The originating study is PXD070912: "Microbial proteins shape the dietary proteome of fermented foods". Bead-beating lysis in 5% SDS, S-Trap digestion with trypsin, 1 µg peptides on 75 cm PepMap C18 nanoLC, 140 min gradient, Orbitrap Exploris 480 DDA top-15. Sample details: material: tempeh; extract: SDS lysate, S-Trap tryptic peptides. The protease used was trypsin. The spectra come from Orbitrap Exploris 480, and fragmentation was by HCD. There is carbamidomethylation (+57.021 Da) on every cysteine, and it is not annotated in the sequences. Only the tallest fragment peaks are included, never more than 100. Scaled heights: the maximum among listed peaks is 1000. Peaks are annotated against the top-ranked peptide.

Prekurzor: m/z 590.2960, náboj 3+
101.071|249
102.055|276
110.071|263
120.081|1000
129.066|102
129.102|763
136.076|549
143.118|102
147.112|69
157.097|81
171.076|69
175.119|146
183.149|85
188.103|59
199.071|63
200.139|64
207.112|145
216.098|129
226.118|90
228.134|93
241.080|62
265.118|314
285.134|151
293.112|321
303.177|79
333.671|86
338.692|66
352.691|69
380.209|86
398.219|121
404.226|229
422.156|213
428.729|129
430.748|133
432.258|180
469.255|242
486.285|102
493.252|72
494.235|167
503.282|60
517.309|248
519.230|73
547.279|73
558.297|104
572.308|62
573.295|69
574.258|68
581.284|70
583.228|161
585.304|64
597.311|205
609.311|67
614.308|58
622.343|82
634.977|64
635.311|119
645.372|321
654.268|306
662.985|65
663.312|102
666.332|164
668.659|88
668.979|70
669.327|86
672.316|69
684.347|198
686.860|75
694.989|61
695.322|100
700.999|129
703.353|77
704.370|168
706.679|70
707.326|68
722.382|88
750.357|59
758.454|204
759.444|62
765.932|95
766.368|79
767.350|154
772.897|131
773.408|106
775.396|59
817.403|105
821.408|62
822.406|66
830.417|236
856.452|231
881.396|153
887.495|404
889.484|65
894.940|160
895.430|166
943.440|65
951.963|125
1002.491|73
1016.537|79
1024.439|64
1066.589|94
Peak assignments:
| m/z | ion |
|---|---|
| 175.119 | y1 |
| 583.228 | y4 |
| 654.268 | y5 |
| 767.350 | y6 |
| 881.396 | y7 |
| 775.396 | b6 |
| 519.230 | y4-CH4SO |
| 703.353 | y6-CH4SO |
| 493.252 | b8-NH3++ |
| 585.304 | b10-NH3++ |
| 102.055 | imm. E |
Sequences that fit:
1. KM[Oxidation]EKELINLATM[Oxidation]CR, good
PTMs: oxidation on M2 and oxidation on M12
Calculated monoisotopic mass: 1767.8681 Da
Precursor error: -1.1 ppm
Bond coverage: 6 of 13
Measured neutral mass: 1767.866 Da
Order not shown by the fragments: K1-L6, T11-C13
Looks chimeric with: HFLAQSFNTNEDTAEKLRSPDDERK, charge 5, m/z 590.49; its peaks: y1 147.112, b2 285.134, b3 398.219, y3 432.258, b4 469.255, y4 547.279, b5 597.311, b6 684.347, y8 1002.491